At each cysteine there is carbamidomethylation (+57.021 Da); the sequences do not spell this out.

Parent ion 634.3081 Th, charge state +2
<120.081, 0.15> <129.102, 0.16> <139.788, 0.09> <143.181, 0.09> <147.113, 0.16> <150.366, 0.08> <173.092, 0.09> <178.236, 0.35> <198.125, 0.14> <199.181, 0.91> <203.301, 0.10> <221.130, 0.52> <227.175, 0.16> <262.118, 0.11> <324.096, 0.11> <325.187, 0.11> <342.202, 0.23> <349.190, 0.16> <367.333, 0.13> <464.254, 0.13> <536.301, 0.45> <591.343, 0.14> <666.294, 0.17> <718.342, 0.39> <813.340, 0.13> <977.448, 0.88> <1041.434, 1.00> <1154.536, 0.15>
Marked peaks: 147.113 [y(1) +K], 349.190 [y(3) +MA], 666.294 [y(6) +EGM], 1041.434 [y(9) +DIM[Oxidation]], 227.175 [b(2) +LL], 342.202 [b(3) +D], 129.102 [y(1)-H2O], 977.448 [y(9)-CH4SO], 199.181 [a(2)]
Assignment: LLDIM[Oxidation]EGMMAK 0.98
PTMs: oxidation on M5
Calculated mass: 1266.6022 Da
Precursor error: -0.4 ppm
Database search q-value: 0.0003
Species: Trichoplusia ni

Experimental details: The study's record names Spodoptera frugiperda and Trichoplusia ni. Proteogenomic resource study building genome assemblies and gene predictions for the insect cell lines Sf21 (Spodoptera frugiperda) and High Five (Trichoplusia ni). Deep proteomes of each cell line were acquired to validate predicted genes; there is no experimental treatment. The sample: strain: High Five; material: cells; extract: tryptic peptides, high pH reversed-phase prefractionated; method: MaxQuant Andromeda peak list, HCD FTMS. The peptides come from proteins digested with trypsin. Fragment m/z values are singly charged equivalents where a charge could be assigned, and as recorded otherwise.